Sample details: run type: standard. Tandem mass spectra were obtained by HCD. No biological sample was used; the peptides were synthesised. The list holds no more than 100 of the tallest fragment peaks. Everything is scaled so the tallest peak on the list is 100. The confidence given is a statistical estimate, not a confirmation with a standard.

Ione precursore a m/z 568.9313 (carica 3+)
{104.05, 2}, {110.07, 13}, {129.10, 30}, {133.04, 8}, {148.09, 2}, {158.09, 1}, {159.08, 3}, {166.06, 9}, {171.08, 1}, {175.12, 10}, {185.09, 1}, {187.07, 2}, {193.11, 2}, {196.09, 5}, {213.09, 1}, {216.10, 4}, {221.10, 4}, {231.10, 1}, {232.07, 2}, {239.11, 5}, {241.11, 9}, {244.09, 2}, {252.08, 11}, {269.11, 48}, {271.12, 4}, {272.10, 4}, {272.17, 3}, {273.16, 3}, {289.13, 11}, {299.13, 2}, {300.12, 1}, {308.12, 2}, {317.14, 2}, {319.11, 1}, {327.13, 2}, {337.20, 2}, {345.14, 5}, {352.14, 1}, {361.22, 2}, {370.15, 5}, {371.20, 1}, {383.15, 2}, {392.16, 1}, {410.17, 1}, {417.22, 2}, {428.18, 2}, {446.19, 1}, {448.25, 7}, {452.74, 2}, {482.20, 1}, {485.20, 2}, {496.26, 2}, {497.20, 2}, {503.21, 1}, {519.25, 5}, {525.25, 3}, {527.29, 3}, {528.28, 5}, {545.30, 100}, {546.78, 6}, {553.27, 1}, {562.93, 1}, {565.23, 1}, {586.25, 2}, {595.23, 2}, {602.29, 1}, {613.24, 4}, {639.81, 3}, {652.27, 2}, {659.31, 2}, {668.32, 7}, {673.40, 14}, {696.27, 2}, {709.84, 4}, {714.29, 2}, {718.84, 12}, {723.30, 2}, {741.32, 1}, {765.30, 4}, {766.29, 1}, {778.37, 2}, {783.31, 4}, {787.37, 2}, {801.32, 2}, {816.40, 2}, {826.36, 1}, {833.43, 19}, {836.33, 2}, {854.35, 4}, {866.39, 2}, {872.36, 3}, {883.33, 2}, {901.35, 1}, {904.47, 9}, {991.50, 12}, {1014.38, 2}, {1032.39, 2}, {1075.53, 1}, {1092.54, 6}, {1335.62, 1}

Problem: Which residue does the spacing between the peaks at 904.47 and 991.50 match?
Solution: The distance between the peaks is 87.03, which fits the residue mass of serine (S), 87.03.

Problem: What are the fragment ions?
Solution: 175.12 y1 +R; 361.22 y3 +SV; 448.25 y4 +S; 545.30 y5 +P; 273.16 y5++; 673.40 y6 +K; 337.20 y6++; 833.43 y7 +C[+57.0215]; 417.22 y7++; 904.47 y8 +A; 452.74 y8++; 991.50 y9 +S; 496.26 y9++; 1092.54 y10 +T; 546.78 y10++; 639.81 y12++ +GE; 1335.62 y13 +G; 668.32 y13++; 718.84 y14++ +T; 787.37 y15++ +H; 525.25 y15+++; 269.11 b2 +MH; 370.15 b3 +T; 613.24 b6 +GGE; 714.29 b7 +T; 801.32 b8 +S; 872.36 b9 +A; 1032.39 b10 +C[+57.0215]; 158.09 y1-NH3; 527.29 y5-H2O; 528.28 y5-NH3; 816.40 y7-NH3; 1075.53 y10-NH3; 602.29 y11-H2O++; 659.31 y13-H2O++; 709.84 y14-H2O++; 778.37 y15-H2O++; 352.14 b3-H2O; 595.23 b6-H2O; 696.27 b7-H2O; 783.31 b8-H2O; 392.16 b8-H2O++; 854.35 b9-H2O; 1014.38 b10-H2O; 241.11 a2; 562.93 parent-H2O+++; 159.08 internal-TG; 185.09 internal-PS; 187.07 internal-GE; 213.09 internal-ET-H2O; 216.10 internal-TGG; 221.10 internal-HT-H2O; 231.10 internal-ET; 232.07 internal-AC[+57.0215]; 239.11 internal-HT; 244.09 internal-GGE; 289.13 internal-C[+57.0215]K; 319.11 internal-SAC[+57.0215]; 345.14 internal-TGGE; 104.05 imm. M; 110.07 imm. H; 133.04 imm. C(cam)

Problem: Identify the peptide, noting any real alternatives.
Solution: MHTGGETSAC[+57.0215]KPSSVR
Probability: 99%
Lower-ranked matches: n/a